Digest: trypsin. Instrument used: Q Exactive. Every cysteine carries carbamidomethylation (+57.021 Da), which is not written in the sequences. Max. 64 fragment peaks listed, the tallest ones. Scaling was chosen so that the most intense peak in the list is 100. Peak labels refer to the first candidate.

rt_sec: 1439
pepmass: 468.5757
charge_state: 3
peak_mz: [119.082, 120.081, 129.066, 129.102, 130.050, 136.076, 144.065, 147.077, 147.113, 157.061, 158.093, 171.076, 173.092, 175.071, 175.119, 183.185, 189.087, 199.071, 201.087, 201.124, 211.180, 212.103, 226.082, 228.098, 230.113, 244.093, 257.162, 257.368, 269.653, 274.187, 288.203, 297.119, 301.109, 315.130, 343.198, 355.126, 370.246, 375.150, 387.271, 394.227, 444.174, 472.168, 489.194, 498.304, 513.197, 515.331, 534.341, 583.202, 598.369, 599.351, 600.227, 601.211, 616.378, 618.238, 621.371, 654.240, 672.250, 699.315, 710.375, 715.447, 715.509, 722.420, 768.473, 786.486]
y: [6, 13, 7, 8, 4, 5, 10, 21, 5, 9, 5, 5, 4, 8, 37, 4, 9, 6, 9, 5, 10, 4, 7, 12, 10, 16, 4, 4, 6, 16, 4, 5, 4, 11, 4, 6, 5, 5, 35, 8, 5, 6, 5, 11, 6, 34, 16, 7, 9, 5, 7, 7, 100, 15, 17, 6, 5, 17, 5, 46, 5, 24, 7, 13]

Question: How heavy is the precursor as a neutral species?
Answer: Computed: 1402.705 Da. Method: (m/z − 1.00728) × 3.

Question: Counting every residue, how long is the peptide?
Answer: The peptide has 13 residues.

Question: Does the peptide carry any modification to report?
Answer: No, none.

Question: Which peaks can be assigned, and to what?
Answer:
  175.12 y1
  274.19 y2
  387.27 y3
  515.33 y4
  616.38 y5
  715.45 y6
  786.49 y7
  175.07 b2
  375.15 b4
  489.19 b5
  618.24 b6
  158.09 y1-17
  257.16 y2-17
  370.25 y3-17
  498.30 y4-17
  598.37 y5-18
  599.35 y5-17
  768.47 y7-18
  157.06 b2-18
  228.10 b3-18
  472.17 b5-17
  600.23 b6-18
  601.21 b6-17
  672.25 b7-17
  147.08 a2
  173.09 AE-28 internal
  201.09 AE internal
  201.12 VT internal
  212.10 TQ-18 internal
  226.08 EN-18 internal
  230.11 TQ internal
  244.09 EN internal
  297.12 AEN-18 internal
  315.13 AEN internal
  343.20 TQL internal
  444.17 AENE internal

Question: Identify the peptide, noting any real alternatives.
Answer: SSAENEAVTQLVR - 0.99

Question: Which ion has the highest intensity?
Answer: The peak at m/z 616.378 comes from y5, that is, the last 5 residues (TQLVR), charge 1+.